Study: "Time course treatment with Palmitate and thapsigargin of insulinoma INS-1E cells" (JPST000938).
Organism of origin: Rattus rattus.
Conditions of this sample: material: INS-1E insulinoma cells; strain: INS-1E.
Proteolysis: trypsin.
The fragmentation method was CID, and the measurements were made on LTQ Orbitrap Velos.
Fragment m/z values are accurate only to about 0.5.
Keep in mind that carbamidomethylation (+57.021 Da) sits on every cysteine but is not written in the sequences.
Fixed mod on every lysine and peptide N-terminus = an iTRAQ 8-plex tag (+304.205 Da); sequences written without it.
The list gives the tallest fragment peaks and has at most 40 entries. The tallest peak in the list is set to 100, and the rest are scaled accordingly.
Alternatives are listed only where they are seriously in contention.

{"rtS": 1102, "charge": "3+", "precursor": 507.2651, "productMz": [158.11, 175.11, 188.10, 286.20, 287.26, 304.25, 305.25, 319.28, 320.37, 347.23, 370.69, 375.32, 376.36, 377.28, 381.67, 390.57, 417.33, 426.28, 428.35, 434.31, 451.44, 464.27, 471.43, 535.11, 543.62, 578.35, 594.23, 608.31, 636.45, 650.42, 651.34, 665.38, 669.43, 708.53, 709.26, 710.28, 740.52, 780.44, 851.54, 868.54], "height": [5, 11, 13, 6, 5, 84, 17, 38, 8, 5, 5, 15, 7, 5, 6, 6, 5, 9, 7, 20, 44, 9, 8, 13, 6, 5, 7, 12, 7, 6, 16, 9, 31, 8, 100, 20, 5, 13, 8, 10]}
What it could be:
  ESGSDAW(diox)K | 90%
Chemical formula: C51[13C]14H102N16[15N]2O23
Calculated monoisotopic mass: 1518.7776 Da
Mass error: -2.7 ppm
Intensity explained: 32%
Bond coverage: 6 of 7
Protein: Alpha-aminoadipic semialdehyde dehydrogenase (Aldh7a1, Q64057)
Position in protein: 507-514
Residues the ladder does not order: S2-G3
Fragment ions: 451.44 (y1), 669.43 (y2), 740.52 (y3), 370.69 (y3++), 428.35 (y4++), 434.31 (b1), 578.35 (b3), 665.38 (b4), 780.44 (b5), 851.54 (b6), 426.28 (b6++), 651.34 (y2-H2O), 381.67 (b5-H2O++), 417.33 (b6-H2O++), 535.11 (b7++ or y7-H2O++)